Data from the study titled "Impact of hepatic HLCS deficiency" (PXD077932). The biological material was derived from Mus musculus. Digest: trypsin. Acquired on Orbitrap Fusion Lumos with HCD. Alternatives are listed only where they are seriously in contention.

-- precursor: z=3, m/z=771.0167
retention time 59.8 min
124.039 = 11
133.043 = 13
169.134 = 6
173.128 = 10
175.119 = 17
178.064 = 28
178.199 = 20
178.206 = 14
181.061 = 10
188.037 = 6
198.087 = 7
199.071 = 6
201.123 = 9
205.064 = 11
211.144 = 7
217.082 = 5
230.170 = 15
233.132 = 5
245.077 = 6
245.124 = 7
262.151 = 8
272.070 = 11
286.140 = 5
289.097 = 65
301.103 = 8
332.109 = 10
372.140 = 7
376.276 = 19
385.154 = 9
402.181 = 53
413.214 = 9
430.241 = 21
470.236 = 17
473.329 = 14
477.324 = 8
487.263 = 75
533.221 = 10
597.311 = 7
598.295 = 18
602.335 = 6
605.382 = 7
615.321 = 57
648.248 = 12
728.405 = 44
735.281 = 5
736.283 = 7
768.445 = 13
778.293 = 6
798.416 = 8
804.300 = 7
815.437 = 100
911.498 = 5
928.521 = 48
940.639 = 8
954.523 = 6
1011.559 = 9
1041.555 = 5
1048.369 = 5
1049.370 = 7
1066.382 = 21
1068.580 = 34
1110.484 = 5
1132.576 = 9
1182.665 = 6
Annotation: 175.119 y1, 262.151 y2, 430.241 y4, 487.263 y5, 615.321 y6, 728.405 y7, 815.437 y8, 928.521 y9, 1132.576 y11, 289.097 b2, 402.181 b3, 533.221 b4, 648.248 b5, 735.281 b6, 1066.382 b9, 245.124 y2-NH3, 413.214 y4-NH3, 470.236 y5-NH3, 597.311 y6-H2O, 598.295 y6-NH3, 798.416 y8-NH3, 911.498 y9-NH3, 1011.559 y10-CH4SO, 1068.580 y11-CH4SO, 272.070 b2-NH3, 385.154 b3-NH3, 804.300 b7-H2O, 1048.369 b9-H2O, 133.043 a1, 173.128 int LS-CO, 199.071 int SE-H2O, 201.123 int LS, 205.064 int GM(ox), 217.082 int SE, 245.077 int ED, 286.140 int DLG, 332.109 int SED
Top hit: C(cam)QLMDSSEDLGM(ox)LSIQGPASR 99%
Molecular formula: C92H155N27O36S3; Monoisotopic mass: 2310.0290 Da; Explained intensity: 74%; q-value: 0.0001; Protein: Sarcosine dehydrogenase, mitochondrial (Sardh, Q99LB7); Protein positions: 672-692; Precursor neutral mass: 2310.028 Da